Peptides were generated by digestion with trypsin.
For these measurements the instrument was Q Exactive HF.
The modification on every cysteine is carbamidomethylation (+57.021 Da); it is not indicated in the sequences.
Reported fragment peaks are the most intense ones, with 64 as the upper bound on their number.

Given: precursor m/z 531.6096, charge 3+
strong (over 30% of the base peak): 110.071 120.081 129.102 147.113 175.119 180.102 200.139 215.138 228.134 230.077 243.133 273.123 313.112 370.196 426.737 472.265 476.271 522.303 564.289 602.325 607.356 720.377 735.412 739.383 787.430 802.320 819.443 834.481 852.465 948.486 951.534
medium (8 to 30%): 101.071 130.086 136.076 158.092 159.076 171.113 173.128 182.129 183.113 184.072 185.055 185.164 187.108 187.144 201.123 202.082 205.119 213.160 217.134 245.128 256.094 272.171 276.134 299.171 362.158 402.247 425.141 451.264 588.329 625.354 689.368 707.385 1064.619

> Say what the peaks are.
175.119: y1
739.383: y7
852.465: y8
370.196: y7^2
602.325: y6
951.534: y9
230.077: b2
426.737: y8^2
110.071: Imm-H
476.271: y9^2
228.134: GVA internal
402.247: y4
299.171: GQL internal
158.092: y1-NH3
625.354: y12^2
588.329: y11-NH3^2
1064.619: y10
202.082: a2
101.071: Imm-Q

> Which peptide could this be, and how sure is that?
{"NDNGQLVLHAEGVAR": "99%"}